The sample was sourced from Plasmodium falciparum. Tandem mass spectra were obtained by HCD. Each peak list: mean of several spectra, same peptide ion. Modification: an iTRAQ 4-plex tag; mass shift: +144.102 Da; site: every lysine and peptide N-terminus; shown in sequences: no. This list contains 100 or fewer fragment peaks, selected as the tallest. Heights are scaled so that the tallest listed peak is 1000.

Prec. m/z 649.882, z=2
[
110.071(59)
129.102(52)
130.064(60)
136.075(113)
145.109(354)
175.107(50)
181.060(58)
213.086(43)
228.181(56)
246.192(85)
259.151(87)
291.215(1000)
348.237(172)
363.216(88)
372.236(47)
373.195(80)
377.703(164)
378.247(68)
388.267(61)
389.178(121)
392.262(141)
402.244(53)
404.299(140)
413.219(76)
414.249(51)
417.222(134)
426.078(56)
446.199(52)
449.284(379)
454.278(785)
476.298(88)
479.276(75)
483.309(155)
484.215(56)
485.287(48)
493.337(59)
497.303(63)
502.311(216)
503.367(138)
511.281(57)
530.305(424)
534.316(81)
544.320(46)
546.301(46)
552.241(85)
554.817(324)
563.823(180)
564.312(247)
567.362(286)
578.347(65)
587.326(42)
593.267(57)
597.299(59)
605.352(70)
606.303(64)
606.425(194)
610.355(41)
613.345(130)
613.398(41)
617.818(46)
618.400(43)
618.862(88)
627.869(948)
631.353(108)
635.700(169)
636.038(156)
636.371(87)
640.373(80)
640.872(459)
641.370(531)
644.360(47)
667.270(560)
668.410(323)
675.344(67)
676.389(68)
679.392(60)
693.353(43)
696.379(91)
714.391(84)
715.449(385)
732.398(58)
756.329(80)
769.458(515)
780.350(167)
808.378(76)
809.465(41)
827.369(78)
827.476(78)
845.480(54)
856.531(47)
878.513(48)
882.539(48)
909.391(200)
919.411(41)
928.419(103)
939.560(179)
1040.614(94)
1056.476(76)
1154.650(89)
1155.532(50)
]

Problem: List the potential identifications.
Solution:
1. NTGITTLYK (99%)

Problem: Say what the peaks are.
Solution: 136.075 (imm Y), 145.109 (whole tag), 259.151 (b1), 291.215 (y1), 417.222 (b3), 454.278 (y2), 502.311 (a4), 530.305 (b4), 567.362 (y3), 613.345 (b5-H2O), 631.353 (b5), 640.872 (p-H2O 2+), 641.370 (p-NH3 2+), 668.410 (y4), 714.391 (b6-H2O), 732.398 (b6), 769.458 (y5), 827.476 (b7-H2O), 845.480 (b7), 882.539 (y6), 939.560 (y7), 1040.614 (y8)

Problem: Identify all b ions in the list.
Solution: b1, b3, b4, b5, b6 and b7.

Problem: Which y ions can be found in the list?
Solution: y1, y2, y3, y4, y5, y6, y7 and y8.